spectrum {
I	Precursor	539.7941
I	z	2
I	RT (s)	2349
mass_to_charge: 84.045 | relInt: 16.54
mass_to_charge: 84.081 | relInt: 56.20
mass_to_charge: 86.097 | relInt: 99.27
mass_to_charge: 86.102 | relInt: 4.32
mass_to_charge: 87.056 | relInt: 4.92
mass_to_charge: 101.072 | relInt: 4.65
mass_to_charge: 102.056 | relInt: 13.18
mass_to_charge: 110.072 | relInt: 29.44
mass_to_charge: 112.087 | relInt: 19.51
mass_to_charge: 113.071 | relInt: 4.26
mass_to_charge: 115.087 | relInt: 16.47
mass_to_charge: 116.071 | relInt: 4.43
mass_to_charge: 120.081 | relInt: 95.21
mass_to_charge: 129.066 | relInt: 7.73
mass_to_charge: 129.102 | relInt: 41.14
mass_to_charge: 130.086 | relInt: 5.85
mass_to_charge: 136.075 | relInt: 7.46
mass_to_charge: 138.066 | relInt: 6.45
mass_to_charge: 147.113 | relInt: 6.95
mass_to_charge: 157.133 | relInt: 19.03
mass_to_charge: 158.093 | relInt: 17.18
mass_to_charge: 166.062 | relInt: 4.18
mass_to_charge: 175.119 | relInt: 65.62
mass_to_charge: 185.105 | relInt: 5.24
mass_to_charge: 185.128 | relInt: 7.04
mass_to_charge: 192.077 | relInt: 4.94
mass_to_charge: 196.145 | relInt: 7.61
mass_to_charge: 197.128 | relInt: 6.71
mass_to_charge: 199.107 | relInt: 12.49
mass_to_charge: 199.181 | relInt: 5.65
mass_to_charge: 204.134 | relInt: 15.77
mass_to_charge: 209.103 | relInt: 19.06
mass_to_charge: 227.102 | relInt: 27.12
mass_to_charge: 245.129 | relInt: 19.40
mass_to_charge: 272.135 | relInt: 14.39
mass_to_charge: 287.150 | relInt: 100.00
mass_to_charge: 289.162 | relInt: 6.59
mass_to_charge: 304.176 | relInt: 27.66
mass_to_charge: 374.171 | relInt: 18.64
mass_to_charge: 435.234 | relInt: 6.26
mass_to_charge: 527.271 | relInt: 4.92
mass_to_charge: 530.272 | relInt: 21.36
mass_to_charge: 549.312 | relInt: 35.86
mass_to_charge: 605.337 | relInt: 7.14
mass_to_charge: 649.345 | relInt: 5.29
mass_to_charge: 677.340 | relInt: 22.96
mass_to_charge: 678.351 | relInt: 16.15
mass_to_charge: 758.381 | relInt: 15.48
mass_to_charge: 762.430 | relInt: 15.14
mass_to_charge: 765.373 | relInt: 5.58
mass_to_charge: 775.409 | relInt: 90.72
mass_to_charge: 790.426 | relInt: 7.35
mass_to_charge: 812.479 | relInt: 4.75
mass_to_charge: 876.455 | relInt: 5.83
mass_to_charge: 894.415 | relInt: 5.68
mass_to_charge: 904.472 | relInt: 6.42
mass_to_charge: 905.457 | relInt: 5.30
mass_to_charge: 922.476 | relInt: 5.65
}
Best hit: FRPEFLNR
Confidence in the match: 0.99
Runners-up: none in contention
Modified residues: none
Precursor mass error: +1.6 ppm
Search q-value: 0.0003
Stretches of unproven order: F1-R2
Peak labels:
m/z 175.119: y1 +R
m/z 289.162: y2 +N
m/z 549.312: y4 +FL
m/z 678.351: y5 +E
m/z 775.409: y6 +P
m/z 304.176: b2 +FR
m/z 530.272: b4 +PE
m/z 677.340: b5 +F
m/z 790.426: b6 +L
m/z 904.472: b7 +N
m/z 158.093: y1-17
m/z 272.135: y2-17
m/z 758.381: y6-17
m/z 287.150: b2-17
m/z 649.345: a5
m/z 762.430: a6
m/z 199.107: int(PE-28)
m/z 227.102: int(PE)
m/z 374.171: int(PEF)
m/z 84.045: imm. E-18
m/z 86.097: imm. L/I
m/z 87.056: imm. N
m/z 102.056: imm. E
m/z 112.087: imm. R-17
m/z 120.081: imm. F

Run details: Origin (species): Hyphomicrobium sp. MC8b. Recorded for this sample: strain: MC8b; material: cells; medium: mineral minimal medium; time: exponential phase; genome: PRJEB40967. Protease: trypsin. Note that the instrument was Q Exactive HF.